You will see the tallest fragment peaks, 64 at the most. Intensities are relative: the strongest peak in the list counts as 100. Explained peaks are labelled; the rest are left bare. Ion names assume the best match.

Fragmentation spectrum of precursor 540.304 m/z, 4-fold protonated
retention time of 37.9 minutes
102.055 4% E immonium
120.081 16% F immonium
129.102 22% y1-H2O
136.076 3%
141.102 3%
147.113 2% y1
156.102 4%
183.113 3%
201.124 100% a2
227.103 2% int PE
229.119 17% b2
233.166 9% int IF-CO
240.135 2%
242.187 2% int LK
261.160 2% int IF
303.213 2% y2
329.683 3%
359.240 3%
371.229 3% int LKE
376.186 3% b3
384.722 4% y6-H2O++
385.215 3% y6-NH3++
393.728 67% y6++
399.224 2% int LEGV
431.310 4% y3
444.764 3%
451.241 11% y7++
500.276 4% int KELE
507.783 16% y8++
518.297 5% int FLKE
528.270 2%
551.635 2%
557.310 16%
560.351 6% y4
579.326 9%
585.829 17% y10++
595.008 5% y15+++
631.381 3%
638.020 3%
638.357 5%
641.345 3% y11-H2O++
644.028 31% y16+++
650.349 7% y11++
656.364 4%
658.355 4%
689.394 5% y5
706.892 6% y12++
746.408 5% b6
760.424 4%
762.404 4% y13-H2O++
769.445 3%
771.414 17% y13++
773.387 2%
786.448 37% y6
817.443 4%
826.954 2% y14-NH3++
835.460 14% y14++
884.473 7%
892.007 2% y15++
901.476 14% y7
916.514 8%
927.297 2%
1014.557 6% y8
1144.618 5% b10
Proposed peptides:
1. DIFLKELEGVIDPEEKRK | very high, 99%
Elemental formula: C97H160N24O31
Intensity explained: 83%
Bond coverage: 15 of 17
Source protein: GMP synthase [glutamine-hydrolyzing] subunit B (guaAB, Q6LYU3)
Residues whose order the peaks leave open: D1-I2, G9-V10

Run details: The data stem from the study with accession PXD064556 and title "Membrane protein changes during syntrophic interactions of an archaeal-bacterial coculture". The study's record names Nitratidesulfovibrio vulgaris str. Hildenborough and Methanococcus maripaludis S2. The sample was digested using trypsin. Instrument and fragmentation method: Orbitrap Exploris 480, HCD.